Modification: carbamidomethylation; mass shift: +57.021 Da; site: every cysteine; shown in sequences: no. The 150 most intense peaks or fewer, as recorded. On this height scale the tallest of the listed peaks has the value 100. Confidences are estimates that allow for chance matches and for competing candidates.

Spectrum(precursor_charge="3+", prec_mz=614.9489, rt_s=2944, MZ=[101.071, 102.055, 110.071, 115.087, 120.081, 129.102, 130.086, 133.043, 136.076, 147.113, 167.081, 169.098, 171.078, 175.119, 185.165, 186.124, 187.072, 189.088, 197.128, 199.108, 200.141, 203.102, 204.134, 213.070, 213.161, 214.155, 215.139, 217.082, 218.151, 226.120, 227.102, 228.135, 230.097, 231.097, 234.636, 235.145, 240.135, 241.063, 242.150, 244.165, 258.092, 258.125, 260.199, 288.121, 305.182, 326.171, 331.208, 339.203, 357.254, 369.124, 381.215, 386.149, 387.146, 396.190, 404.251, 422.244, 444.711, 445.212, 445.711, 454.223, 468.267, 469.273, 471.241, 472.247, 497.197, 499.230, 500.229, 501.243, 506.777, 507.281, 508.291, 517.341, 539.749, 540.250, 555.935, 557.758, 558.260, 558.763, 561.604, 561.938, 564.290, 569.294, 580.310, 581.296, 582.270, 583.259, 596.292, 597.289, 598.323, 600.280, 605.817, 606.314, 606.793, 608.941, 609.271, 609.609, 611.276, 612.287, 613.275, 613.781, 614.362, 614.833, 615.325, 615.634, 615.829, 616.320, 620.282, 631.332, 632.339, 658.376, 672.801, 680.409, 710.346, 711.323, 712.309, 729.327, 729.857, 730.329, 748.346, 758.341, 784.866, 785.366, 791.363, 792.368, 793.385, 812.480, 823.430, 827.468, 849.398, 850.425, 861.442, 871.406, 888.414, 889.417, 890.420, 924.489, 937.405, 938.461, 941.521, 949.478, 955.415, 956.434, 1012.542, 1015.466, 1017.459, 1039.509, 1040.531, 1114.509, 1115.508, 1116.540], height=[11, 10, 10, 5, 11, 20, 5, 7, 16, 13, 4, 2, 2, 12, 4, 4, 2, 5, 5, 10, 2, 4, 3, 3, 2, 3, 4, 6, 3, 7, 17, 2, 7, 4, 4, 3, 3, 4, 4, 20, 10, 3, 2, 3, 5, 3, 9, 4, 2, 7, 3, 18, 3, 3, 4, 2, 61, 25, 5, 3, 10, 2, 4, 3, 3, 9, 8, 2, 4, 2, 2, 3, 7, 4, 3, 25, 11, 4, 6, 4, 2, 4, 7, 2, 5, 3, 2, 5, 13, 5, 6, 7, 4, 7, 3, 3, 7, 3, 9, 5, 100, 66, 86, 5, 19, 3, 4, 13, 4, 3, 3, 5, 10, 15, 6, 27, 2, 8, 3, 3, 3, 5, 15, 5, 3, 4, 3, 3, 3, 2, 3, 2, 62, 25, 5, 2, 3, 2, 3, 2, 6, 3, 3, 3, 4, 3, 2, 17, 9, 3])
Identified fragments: 888.414: y7+ | 444.711: y7++ | 729.327: b6+ | 889.417: y7+ iso1 | 557.758: y9++ | 445.212: y7++ iso1 | 386.149: b3+ | 227.102: internal EP | 1114.509: y9+ | 136.076: imm(Y) | 791.363: y6+ | 631.332: y5+ | 175.119: y1+ | 101.071: imm(Q) | 558.260: y9++ iso1 | 468.267: y4+ | 258.092: b2+ | 110.071: imm(H) | 199.108: internal EP-CO | 102.055: imm(E) | 499.230: b4+ | 331.208: y3+ | 1115.508: y9+ iso1 | 613.275: y10-H2O++ | 730.329: b6+ iso1 | 133.043: a1+ | 230.097: a2+ | 369.124: b3-NH3+ | 226.120: internal PQ | 608.941: p-H2O+++ | 955.415: b8+ | 561.604: y14+++ | 582.270: b5-H2O+ | 613.781: y10-H2O++ iso1 | 197.128: internal LT-H2O | 600.280: b5+ | 785.366: y13-NH3++ iso1 | 792.368: y6+ iso1 | 445.711: y7++ iso2 | 890.420: y7+ iso2 | 1017.459: y8+ | 558.763: y9++ iso2 | 203.102: internal TE-CO | 242.150: internal QL | 632.339: y5+ iso1 | 471.241: a4+ | 561.938: y14+++ iso1 | 231.097: internal TE | 569.294: internal PQLTE | 234.636: y4++ | 215.139: internal LT | 339.203: internal PQL | 609.609: p-H2O+++ iso2 | 937.405: b8-H2O+ | 583.259: b5-NH3+ | 609.271: p-H2O+++ iso1 | 672.801: y11++ | 784.866: y13-NH3++ | 214.155: internal QL-CO | 469.273: y4+ iso1
Suggested sequence: CPQLTEPEPCYHGVR (confidence 98%)
Formula: C78H119N23O25S2; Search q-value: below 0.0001; Observed mass: 1841.825 Da

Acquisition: For digestion, trypsin was used. Tandem mass spectra were obtained on Orbitrap Exploris 480 by means of HCD fragmentation.